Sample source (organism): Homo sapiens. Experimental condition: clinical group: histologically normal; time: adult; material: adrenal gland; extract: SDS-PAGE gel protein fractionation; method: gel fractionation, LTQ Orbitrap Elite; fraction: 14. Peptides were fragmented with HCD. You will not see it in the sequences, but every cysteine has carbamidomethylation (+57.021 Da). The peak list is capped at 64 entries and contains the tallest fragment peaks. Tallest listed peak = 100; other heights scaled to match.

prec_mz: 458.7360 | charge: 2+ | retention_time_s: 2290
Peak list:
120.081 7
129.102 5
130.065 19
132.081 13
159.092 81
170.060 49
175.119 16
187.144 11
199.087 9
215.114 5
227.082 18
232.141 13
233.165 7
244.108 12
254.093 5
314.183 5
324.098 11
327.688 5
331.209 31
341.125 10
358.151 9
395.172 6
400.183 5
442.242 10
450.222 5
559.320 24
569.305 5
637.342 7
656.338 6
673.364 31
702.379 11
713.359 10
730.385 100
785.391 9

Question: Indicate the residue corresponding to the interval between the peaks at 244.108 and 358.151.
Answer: Observed difference: 114.043. Matching residue: asparagine (N). Residue mass: 114.043.

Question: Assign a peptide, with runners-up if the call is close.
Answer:
1. WGNVEVGR [high, 99%]

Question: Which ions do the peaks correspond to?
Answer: 159.09 is W immonium, 175.12 is y1+, 215.11 is y2-NH3+, 232.14 is y2+, 244.11 is b2+, 314.18 is y3-NH3+, 331.21 is y3+, 341.13 is b3-NH3+, 358.15 is b3+, 400.18 is int. GNVE, 442.24 is y4-H2O+, 450.22 is precursor-NH3++, 559.32 is y5+, 656.34 is y6-NH3+, 673.36 is y6+, 713.36 is y7-NH3+, 730.39 is y7+

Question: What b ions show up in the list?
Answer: b2 and b3.

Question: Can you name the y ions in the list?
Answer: y1, y2, y3, y5, y6 and y7.

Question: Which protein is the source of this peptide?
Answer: NADPH:adrenodoxin oxidoreductase, mitochondrial (FDXR, P22570), residues 108 to 115.